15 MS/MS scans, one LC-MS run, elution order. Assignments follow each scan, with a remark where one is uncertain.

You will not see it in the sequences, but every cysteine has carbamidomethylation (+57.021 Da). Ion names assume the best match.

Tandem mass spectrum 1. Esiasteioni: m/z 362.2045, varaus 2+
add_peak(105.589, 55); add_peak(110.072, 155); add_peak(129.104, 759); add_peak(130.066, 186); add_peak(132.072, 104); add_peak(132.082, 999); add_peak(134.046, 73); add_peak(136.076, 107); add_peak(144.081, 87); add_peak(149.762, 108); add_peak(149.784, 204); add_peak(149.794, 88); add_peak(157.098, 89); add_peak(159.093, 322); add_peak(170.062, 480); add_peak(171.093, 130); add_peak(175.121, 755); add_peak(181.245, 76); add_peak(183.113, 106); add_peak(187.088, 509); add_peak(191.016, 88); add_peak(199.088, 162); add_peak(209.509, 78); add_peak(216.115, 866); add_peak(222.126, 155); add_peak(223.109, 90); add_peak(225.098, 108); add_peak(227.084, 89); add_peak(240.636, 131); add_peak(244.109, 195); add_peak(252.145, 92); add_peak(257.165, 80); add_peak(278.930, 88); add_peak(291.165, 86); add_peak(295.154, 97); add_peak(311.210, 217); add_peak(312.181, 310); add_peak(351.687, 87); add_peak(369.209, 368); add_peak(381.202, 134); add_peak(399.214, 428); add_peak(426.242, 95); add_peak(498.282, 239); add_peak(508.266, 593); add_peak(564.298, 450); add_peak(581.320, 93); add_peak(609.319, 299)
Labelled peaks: -
Likeliest peptide: none found

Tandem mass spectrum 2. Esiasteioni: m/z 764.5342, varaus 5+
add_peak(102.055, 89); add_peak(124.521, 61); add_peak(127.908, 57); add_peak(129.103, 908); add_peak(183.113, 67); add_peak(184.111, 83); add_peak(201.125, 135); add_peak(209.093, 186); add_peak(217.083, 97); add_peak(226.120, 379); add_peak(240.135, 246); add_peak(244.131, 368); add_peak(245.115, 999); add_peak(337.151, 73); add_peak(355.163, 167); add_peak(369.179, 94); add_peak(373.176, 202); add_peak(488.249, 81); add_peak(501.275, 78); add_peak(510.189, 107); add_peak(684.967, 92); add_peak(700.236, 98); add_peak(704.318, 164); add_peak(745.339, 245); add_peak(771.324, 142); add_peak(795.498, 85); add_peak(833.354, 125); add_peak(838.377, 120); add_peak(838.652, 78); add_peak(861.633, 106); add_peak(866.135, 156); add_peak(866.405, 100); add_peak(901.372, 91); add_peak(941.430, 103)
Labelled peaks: -
Likeliest peptide: unassigned

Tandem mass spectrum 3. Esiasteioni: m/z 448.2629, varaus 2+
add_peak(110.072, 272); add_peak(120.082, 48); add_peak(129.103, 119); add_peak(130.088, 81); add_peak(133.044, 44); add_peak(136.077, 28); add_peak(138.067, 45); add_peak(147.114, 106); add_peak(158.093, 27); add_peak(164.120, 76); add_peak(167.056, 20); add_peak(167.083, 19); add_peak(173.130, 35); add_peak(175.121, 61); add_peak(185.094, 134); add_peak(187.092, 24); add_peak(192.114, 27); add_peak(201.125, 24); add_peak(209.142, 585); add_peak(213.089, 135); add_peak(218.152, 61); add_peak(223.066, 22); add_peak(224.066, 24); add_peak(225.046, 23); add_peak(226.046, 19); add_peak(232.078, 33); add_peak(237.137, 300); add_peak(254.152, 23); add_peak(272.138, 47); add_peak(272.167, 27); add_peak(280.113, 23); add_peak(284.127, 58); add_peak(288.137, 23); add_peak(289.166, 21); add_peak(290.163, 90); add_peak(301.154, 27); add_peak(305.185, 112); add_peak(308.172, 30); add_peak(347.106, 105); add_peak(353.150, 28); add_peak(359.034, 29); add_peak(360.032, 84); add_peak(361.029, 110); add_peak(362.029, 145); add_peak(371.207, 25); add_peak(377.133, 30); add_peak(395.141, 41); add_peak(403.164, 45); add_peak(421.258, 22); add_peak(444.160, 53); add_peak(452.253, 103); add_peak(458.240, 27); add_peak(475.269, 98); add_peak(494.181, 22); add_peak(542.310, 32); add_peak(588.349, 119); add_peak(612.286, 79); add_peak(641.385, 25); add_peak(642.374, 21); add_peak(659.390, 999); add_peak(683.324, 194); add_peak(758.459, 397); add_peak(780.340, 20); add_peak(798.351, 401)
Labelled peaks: H immonium at 110.072, y1-NH3+ at 158.093, int(LS-CO) at 173.130, y1+ at 175.121, int(LS) at 201.125, a2+ at 209.142, b2+ at 237.137, y3-NH3+ at 272.138, y3+ at 289.166, b3-H2O+ at 290.163, int(SVGG) at 301.154, b3+ at 308.172, y4-NH3+ at 371.207, b4+ at 421.258, y5-NH3+ at 458.240, y5+ at 475.269, y6+ at 588.349, y7-H2O+ at 641.385, y7-NH3+ at 642.374, y7+ at 659.390, y8+ at 758.459
Likeliest peptide: HVALSVGGR - near certain, 99%

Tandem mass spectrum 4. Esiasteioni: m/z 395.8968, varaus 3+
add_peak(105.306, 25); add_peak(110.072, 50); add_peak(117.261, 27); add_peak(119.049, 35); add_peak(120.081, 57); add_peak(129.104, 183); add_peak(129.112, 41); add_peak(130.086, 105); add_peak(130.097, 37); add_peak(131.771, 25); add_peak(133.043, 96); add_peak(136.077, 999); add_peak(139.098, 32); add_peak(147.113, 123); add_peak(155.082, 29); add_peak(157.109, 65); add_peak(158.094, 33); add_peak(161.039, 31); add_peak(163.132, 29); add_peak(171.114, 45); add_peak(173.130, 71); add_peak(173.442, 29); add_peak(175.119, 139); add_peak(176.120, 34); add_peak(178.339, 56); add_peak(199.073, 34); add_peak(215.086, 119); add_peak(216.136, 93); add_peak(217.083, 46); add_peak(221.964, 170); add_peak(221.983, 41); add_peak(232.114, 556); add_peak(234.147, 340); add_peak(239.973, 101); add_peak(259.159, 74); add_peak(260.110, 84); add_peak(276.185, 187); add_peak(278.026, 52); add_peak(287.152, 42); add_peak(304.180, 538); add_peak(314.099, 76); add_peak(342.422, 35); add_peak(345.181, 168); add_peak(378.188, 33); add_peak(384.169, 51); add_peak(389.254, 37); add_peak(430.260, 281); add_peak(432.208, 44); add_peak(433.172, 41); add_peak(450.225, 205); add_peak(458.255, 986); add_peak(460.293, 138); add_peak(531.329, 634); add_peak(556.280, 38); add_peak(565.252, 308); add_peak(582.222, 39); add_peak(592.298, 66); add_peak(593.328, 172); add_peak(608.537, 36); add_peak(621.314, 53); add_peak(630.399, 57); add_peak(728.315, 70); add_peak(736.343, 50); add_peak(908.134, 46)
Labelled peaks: -
Likeliest peptide: unidentified

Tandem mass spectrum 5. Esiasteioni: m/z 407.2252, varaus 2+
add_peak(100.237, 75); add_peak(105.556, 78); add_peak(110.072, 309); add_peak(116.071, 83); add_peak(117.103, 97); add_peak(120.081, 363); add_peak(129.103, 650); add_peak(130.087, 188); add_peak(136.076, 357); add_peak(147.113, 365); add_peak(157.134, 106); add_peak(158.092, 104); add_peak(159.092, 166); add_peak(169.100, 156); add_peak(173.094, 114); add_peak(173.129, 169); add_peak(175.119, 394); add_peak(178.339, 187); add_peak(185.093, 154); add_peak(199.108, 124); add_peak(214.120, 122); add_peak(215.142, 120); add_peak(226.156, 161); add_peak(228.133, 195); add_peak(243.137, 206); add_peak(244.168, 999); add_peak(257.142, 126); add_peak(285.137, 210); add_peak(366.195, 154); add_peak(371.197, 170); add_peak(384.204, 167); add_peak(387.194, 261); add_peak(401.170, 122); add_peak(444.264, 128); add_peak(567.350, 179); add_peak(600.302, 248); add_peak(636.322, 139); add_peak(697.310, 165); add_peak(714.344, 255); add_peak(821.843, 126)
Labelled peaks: -
Likeliest peptide: no reliable match

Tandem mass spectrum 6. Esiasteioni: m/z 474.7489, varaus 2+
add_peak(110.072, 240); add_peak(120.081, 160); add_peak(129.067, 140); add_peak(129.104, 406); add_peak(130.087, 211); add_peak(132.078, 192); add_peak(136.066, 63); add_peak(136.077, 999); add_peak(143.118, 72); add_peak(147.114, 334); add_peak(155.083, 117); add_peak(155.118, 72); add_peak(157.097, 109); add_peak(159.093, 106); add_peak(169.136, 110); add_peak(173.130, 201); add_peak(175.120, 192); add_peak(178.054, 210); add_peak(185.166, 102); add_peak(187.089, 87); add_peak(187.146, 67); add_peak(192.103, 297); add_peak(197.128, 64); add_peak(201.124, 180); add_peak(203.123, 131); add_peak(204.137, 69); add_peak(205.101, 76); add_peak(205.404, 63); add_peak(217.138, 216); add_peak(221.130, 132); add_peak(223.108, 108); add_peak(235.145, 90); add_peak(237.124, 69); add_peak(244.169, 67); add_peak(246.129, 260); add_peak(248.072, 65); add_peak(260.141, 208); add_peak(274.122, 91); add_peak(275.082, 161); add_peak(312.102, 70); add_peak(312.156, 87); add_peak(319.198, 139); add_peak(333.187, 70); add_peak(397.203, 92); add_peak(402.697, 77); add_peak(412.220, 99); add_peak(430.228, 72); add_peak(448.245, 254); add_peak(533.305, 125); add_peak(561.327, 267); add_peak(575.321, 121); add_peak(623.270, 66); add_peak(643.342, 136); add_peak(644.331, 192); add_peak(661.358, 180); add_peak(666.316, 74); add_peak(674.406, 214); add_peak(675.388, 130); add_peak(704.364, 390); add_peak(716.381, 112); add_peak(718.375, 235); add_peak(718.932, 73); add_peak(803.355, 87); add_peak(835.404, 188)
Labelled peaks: y1-H2O+ at 129.104, y1-NH3+ at 130.087, y1+ at 147.114, y2-NH3+ at 201.124, b2+ at 275.082, y3+ at 319.198, y4-H2O+ at 430.228, y4+ at 448.245, y5+ at 561.327, y6+ at 674.406
Likeliest peptide: NCLLETAK - very likely, 85%; or another sequence or form - long shot, 15%

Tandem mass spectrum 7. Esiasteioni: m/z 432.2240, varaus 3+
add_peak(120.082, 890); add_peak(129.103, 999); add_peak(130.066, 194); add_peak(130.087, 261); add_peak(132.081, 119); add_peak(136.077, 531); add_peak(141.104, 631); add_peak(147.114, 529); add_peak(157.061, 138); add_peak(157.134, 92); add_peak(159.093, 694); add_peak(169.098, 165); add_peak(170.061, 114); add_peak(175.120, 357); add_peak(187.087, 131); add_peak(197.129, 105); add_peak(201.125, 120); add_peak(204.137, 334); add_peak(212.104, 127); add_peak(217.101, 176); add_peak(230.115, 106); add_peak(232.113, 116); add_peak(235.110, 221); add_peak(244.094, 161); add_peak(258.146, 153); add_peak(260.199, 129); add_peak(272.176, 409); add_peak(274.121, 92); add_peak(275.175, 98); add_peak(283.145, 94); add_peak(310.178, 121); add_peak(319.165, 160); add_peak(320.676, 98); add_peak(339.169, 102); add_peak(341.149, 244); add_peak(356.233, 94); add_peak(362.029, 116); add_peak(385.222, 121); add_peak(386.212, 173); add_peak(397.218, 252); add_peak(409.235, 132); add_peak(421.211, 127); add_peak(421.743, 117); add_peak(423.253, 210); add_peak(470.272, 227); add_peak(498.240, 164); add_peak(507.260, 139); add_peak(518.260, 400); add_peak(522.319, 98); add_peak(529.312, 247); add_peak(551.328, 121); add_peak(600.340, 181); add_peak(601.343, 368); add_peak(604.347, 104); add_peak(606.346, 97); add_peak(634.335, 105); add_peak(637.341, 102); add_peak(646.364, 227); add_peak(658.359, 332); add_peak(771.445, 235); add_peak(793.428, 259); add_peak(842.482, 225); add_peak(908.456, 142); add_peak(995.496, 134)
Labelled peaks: F immonium at 120.082, y1-H2O+ at 129.103, y1-NH3+ at 130.087, y1+ at 147.114, W immonium at 159.093, y2-NH3+ at 258.146, a2+ at 272.176, y2+ at 275.175, y3-H2O+ at 385.222, y3-NH3+ at 386.212, y6++ at 397.218, y8++ at 498.240, y4+ at 518.260, y5+ at 646.364, y6+ at 793.428, y7+ at 908.456, y8+ at 995.496
Likeliest peptide: LWSDFKDQQK - near certain, 98%

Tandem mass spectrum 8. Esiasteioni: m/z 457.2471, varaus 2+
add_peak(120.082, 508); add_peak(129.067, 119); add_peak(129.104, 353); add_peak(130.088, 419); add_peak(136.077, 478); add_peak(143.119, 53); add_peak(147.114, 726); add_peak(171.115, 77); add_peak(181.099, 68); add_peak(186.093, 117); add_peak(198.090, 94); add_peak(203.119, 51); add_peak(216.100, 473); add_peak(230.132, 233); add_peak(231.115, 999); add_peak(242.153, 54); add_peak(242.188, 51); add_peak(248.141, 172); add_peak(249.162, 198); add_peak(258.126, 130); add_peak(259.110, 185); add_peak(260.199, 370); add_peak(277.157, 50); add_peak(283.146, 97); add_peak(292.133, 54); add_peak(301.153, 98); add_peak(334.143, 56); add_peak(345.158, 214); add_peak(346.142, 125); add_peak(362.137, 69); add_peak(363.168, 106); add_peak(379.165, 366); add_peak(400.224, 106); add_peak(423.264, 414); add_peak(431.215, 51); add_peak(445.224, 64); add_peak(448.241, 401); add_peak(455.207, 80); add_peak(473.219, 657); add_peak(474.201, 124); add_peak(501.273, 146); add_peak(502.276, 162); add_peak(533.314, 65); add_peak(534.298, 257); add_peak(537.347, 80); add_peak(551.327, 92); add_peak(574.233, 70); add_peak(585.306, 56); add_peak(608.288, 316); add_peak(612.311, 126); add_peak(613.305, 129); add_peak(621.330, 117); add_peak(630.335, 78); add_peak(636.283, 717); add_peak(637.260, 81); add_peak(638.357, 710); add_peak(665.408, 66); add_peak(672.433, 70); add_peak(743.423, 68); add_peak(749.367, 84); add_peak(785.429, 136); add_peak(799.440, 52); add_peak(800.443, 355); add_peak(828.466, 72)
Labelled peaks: F immonium at 120.082, y1-H2O+ at 129.104, y1-NH3+ at 130.088, Y immonium at 136.077, y1+ at 147.114, int(SQ-H2O) at 198.090, int(SQ) at 216.100, y2-H2O+ at 242.188, a2+ at 248.141, int(YI-CO) at 249.162, b2-H2O+ at 258.126, b2-NH3+ at 259.110, y2+ at 260.199, int(YI) at 277.157, int(QY) at 292.133, b3-H2O+ at 345.158, b3-NH3+ at 346.142, b3+ at 363.168, int(SQY) at 379.165, y3+ at 423.264, parent-H2O++ at 448.241, b4-H2O+ at 473.219, b4-NH3+ at 474.201, y4-H2O+ at 533.314, y4-NH3+ at 534.298, y4+ at 551.327, y5-NH3+ at 621.330, b5-H2O+ at 636.283, y5+ at 638.357, b6-H2O+ at 749.367, y6+ at 785.429
Likeliest peptide: QFSQYIK - near certain, 99%

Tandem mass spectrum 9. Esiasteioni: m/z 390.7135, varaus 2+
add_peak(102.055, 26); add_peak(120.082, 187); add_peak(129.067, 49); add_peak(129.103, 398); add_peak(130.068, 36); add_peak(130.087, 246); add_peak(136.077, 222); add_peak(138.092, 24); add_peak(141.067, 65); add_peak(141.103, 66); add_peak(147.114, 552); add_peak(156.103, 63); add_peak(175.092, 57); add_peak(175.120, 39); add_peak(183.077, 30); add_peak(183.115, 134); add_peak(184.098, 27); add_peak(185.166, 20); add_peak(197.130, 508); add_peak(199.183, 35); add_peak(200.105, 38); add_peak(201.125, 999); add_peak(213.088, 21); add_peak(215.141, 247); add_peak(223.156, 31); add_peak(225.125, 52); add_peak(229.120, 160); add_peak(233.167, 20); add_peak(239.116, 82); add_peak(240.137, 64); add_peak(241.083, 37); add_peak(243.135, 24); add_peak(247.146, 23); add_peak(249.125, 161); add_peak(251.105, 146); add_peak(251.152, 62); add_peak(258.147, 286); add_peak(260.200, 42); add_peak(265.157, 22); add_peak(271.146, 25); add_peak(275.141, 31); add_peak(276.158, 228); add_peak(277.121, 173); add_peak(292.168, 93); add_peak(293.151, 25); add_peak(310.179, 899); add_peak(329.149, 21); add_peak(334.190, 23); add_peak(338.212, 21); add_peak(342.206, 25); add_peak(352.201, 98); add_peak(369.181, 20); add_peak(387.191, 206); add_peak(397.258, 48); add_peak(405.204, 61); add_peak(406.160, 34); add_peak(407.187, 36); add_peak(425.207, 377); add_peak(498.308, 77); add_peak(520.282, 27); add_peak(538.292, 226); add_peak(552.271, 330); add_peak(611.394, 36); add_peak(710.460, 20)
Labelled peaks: -
Likeliest peptide: no peptide assigned

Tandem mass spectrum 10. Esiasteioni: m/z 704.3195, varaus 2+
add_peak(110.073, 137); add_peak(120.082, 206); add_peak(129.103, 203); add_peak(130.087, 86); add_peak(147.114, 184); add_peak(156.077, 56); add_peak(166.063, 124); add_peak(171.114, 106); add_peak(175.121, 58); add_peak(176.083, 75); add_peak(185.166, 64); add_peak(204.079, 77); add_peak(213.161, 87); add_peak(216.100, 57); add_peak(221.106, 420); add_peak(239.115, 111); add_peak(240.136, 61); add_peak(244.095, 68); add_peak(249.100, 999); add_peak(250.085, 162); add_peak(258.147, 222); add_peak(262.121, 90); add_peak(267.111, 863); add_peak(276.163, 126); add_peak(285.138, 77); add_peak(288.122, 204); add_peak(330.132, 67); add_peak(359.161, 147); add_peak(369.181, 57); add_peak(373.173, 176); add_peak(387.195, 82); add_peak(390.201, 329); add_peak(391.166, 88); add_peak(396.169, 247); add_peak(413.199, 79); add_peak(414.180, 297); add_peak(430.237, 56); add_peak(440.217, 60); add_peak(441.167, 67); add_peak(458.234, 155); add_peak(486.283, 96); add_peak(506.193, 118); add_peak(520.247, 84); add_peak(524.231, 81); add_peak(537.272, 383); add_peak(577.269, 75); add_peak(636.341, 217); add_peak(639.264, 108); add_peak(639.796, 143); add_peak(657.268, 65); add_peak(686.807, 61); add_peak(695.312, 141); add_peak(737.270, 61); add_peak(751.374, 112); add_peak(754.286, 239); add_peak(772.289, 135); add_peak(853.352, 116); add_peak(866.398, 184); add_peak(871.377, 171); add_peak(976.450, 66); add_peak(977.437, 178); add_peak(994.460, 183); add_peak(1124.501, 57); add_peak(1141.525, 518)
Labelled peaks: H immonium at 110.073, F immonium at 120.082, y1-H2O+ at 129.103, y1-NH3+ at 130.087, y1+ at 147.114, int(QD-CO) at 216.100, a2+ at 239.115, int(QD) at 244.095, b2-H2O+ at 249.100, y2-H2O+ at 258.147, int(FN) at 262.121, b2+ at 267.111, int(HF) at 285.138, int(DDV) at 330.132, y3-NH3+ at 373.173, y3+ at 390.201, int(FQD) at 391.166, b3-H2O+ at 396.169, int(HFQ) at 413.199, b3+ at 414.180, int(FQDD) at 506.193, y4-NH3+ at 520.247, b4-H2O+ at 524.231, y4+ at 537.272, y5+ at 636.341, b5-H2O+ at 639.264, y10++ at 639.796, b5+ at 657.268, parent-H2O++ at 695.312, y6+ at 751.374, b6-H2O+ at 754.286, b6+ at 772.289, b7-H2O+ at 853.352, y7+ at 866.398, y8-H2O+ at 976.450, y8-NH3+ at 977.437, y8+ at 994.460, y9-NH3+ at 1124.501, y9+ at 1141.525
Likeliest peptide: EHFQDDVFNEK - near certain, 99%

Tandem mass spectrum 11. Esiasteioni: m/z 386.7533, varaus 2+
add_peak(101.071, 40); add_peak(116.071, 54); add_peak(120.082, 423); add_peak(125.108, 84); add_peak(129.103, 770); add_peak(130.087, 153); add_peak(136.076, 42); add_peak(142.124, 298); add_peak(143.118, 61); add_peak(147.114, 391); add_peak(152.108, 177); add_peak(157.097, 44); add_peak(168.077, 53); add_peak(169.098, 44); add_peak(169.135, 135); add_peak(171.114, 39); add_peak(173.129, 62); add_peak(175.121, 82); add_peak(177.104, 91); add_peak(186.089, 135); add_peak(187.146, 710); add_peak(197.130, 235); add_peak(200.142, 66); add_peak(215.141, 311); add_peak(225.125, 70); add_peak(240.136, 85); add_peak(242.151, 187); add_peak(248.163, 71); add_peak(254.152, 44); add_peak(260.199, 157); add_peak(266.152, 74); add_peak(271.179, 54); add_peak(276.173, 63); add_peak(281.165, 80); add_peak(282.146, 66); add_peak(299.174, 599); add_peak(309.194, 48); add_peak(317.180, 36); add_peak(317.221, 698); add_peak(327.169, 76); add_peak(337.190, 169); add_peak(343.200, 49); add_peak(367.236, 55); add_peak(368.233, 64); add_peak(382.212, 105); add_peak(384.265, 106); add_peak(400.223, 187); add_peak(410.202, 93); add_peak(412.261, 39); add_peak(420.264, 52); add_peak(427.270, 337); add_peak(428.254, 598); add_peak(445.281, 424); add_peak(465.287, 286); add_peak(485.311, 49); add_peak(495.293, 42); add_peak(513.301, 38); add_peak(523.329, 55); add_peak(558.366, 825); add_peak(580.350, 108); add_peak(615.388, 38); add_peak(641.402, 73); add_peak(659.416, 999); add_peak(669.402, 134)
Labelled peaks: Q immonium at 101.071, y1-H2O+ at 129.103, y1-NH3+ at 130.087, int(GL-CO) at 143.118, y1+ at 147.114, int(GL) at 171.114, int(QG) at 186.089, a2+ at 187.146, b2-H2O+ at 197.130, b2+ at 215.141, int(IQ) at 242.151, y2+ at 260.199, int(IQG) at 299.174, y3+ at 317.221, int(TIQ) at 343.200, int(TIQG) at 400.223, int(IQGL) at 412.261, y4-H2O+ at 427.270, y4-NH3+ at 428.254, y4+ at 445.281, b5-H2O+ at 495.293, y5+ at 558.366, y6-H2O+ at 641.402, y6+ at 659.416
Likeliest peptide: LTIQGLK - very likely, 95%

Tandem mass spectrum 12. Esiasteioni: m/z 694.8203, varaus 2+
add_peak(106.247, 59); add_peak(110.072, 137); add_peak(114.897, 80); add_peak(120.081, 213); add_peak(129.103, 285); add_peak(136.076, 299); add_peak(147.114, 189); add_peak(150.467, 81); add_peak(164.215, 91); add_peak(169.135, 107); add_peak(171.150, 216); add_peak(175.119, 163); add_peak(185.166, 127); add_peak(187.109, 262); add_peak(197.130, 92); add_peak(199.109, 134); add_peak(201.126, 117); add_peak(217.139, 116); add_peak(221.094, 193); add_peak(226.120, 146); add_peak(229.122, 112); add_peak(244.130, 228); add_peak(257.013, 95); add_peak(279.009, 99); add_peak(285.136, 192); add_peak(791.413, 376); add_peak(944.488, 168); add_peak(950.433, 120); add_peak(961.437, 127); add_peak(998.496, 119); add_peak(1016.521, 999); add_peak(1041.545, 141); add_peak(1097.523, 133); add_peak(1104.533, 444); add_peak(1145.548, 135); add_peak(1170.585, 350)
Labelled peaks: -
Likeliest peptide: not identified

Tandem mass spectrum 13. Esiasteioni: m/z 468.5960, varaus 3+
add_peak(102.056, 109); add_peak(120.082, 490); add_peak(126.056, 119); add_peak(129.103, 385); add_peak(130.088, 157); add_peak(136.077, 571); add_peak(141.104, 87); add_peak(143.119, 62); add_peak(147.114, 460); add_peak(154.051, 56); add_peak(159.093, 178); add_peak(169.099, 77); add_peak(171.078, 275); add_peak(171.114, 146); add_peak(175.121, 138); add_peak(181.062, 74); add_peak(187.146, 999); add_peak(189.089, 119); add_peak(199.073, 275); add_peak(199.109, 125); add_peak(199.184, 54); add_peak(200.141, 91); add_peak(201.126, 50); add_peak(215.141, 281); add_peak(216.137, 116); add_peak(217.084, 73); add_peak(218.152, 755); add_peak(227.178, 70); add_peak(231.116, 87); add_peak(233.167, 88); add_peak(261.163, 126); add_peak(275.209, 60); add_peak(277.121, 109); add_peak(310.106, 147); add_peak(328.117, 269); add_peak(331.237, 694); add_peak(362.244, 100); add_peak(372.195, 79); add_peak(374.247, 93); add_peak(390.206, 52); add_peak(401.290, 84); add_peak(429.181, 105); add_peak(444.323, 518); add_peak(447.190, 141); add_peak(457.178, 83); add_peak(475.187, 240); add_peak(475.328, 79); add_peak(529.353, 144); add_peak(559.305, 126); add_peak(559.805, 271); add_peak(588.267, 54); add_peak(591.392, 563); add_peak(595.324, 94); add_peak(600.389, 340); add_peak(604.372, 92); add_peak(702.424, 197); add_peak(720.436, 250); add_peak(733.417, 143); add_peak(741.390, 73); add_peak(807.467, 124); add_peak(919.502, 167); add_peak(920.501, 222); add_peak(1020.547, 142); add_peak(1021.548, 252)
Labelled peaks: E immonium at 102.056, y1-H2O+ at 129.103, y1-NH3+ at 130.088, y1+ at 147.114, W immonium at 159.093, a2+ at 187.146, b2+ at 215.141, y2+ at 275.209, y3+ at 362.244, y4+ at 475.328, y9++ at 559.305, y9++ 13C at 559.805, y5+ at 604.372, y6+ at 733.417, y7+ at 919.502, y7+ 13C at 920.501, y8+ at 1020.547, y8+ 13C at 1021.548
Likeliest peptide: TLAPTWEELSKK picked at isotope +1 - very likely, 90%
Probable second peptide in the scan: ESEFLLAK (2+, m/z 468.76): b2+ at 217.084, y2+ at 218.152, y3+ at 331.237, y4+ at 444.323, y5+ at 591.392, y6+ at 720.436, y7+ at 807.467

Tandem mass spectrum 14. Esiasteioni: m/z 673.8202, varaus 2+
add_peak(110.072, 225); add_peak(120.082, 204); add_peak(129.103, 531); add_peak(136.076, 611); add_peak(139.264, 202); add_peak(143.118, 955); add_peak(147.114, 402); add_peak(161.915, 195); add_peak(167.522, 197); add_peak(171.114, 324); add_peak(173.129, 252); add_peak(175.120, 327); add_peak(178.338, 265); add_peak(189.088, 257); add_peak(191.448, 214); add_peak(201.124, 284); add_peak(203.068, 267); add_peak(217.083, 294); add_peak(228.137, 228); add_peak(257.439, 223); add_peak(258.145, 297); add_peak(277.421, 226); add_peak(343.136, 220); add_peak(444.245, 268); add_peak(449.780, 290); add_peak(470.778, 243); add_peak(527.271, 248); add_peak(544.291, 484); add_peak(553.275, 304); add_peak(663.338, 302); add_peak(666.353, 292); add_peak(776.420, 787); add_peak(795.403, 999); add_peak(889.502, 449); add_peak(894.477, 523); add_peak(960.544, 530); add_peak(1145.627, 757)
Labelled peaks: Y immonium at 136.076, y1+ at 175.120, b2+ at 203.068, y4+ at 553.275, y5+ at 666.353, y6+ at 795.403, y7+ at 894.477
Likeliest peptide: SDSYVELSQYR - very likely, 95%

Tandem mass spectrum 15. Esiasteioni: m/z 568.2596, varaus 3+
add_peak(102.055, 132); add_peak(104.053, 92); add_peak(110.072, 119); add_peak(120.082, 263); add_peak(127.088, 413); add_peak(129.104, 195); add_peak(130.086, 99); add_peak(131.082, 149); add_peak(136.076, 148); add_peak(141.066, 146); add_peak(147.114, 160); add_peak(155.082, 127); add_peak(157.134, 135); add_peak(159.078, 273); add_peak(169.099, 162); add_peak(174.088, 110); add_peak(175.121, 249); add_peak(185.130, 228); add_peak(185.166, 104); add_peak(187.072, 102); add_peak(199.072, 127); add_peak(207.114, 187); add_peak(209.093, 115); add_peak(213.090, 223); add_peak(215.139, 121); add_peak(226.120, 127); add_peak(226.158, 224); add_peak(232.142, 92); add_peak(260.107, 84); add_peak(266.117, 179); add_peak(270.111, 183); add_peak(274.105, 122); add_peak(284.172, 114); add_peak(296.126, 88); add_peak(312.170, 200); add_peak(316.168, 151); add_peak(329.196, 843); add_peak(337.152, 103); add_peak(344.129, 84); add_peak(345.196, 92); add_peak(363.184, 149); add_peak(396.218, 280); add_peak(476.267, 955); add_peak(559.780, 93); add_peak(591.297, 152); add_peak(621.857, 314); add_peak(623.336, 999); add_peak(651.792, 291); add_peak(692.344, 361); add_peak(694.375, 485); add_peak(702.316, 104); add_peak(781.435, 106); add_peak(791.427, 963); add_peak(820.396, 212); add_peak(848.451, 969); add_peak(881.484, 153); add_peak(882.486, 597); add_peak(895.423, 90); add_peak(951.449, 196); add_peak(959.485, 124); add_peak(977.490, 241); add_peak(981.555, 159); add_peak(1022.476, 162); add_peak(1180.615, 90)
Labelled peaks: E immonium at 102.055, M immonium at 104.053, y1-H2O+ at 129.104, y1-NH3+ at 130.086, Y immonium at 136.076, y1+ at 147.114, a2+ at 174.088
Likeliest peptide: NSVTPDMMEEMYKK - long shot, 35%; or another sequence or form - likely, 65%

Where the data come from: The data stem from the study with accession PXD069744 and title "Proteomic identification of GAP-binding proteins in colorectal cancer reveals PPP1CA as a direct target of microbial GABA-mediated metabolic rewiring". Source species: Homo sapiens. Recorded for this sample: strain: RKO; material: cell lysate; health: colorectal cancer; treatment: vehicle (DMSO). Cleaved with trypsin. Spectra from Orbitrap Fusion Lumos, fragmentation method HCD.